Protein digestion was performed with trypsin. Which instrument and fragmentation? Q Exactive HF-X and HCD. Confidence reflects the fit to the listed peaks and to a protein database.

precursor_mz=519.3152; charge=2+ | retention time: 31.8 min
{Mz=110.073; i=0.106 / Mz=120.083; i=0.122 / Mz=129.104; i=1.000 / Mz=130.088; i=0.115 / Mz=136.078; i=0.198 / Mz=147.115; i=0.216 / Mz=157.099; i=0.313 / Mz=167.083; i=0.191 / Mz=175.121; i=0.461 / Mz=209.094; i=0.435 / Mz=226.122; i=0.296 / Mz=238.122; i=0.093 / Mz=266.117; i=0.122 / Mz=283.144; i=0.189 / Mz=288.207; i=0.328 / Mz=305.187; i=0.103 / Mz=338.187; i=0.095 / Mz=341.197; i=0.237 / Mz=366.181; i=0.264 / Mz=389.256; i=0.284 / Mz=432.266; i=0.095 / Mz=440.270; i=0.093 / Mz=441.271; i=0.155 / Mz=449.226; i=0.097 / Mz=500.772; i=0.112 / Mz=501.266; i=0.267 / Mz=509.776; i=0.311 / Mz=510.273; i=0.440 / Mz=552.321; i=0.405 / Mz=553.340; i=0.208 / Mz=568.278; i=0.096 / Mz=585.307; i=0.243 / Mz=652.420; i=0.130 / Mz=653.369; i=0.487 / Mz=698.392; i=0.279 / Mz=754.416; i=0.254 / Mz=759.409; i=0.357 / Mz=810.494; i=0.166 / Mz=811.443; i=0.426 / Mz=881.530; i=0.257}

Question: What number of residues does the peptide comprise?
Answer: 10 residues in total.

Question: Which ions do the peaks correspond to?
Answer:
- 129.104: a2+
- 157.099: b2+
- 881.530: y8+
- 341.197: y2+
- 147.115: y1+
- 810.494: y7+
- 441.271: y8++
- 652.420: y5+
- 130.088: y1-NH3+
- 110.073: Imm-H
- 432.266: y8-H2O++
- 440.270: y3+

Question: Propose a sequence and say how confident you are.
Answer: GVAGTVLVH[+57.0215]K [0.90]

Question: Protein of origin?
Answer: DhaKLM operon coactivator DhaQ (CKN69_02455, A0A4R9CMS6, Carnobacterium divergens), residues 149 to 158; it is shared, with other genes numbering 1.